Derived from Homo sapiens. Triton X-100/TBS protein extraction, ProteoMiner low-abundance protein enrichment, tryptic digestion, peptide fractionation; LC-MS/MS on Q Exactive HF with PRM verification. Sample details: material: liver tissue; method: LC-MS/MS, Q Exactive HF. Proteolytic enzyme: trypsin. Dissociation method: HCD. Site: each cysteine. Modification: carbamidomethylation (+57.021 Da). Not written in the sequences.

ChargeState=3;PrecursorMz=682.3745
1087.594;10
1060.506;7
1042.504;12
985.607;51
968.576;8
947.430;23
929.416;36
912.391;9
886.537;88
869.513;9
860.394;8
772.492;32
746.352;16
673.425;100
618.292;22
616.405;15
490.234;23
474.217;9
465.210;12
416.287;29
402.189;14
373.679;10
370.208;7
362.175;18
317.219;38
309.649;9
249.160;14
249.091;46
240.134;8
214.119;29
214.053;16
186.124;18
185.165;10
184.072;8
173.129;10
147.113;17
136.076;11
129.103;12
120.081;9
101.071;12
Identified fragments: 147.113 y1+ | 317.219 y3+ | 416.287 y4+ | 616.405 y6+ | 673.425 y7+ | 772.492 y8+ | 886.537 y9+ | 985.607 y10+ | 249.091 b2+ | 362.175 b3+ | 490.234 b4+ | 618.292 b5+ | 746.352 b6+ | 860.394 b8+ | 947.430 b9+ | 1060.506 b10+ | 129.103 y1-H2O+ | 869.513 y9-NH3+ | 968.576 y10-NH3+ | 929.416 b9-H2O+ | 1042.504 b10-H2O+ | 186.124 VN-CO internal | 214.119 VN internal | 370.208 IQQ internal | 101.071 Q immonium
What it could be:
- TM[Oxidation]IQQQGGSIVNVGSIVGLK, confident
PTMs: oxidation on M2; Molecular formula: C87H153N25O29S; Monoisotopic mass: 2044.0987 Da; Explained intensity: 81%; Protein: 3-oxoacyl-[acyl-carrier-protein] reductase (CBR4, Q8N4T8); Position in protein: 121-140; Observed mass: 2044.102 Da; Residues the ladder does not order: T1-M2, S15-I16, G18-L19